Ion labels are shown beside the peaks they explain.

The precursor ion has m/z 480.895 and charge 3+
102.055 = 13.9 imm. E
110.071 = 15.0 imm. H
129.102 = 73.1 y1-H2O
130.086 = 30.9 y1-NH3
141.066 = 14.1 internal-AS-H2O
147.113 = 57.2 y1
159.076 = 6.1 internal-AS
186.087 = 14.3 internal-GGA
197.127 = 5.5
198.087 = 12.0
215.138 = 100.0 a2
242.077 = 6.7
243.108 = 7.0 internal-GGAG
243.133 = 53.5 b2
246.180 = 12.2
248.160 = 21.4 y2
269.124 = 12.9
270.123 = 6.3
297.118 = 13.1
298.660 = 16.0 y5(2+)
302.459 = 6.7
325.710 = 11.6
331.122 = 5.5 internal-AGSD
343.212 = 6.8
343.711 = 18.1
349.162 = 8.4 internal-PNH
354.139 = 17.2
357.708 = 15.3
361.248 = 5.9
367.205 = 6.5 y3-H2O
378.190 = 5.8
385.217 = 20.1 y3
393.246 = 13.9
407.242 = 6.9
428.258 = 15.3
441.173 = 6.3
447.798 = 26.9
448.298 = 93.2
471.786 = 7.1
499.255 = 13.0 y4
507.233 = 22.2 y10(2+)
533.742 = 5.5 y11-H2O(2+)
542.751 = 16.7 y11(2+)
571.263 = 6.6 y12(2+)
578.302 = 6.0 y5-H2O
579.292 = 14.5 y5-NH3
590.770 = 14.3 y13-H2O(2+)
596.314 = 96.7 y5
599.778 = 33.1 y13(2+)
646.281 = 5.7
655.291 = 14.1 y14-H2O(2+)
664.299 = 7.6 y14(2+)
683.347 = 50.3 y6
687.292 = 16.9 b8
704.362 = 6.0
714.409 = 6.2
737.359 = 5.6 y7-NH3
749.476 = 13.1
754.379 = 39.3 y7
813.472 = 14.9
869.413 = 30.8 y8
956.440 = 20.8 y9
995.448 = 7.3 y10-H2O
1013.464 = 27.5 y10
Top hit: IEGGAGSDASPNHTK
Est. probability: 99%
Not ruled out: none
Molecular formula: C58H93N19O24 | Cleavages seen: 14 of 14

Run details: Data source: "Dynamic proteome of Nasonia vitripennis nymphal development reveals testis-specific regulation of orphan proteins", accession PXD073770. This one is from Nasonia vitripennis. The digest was prepared with trypsin. The instrument used was Q Exactive HF.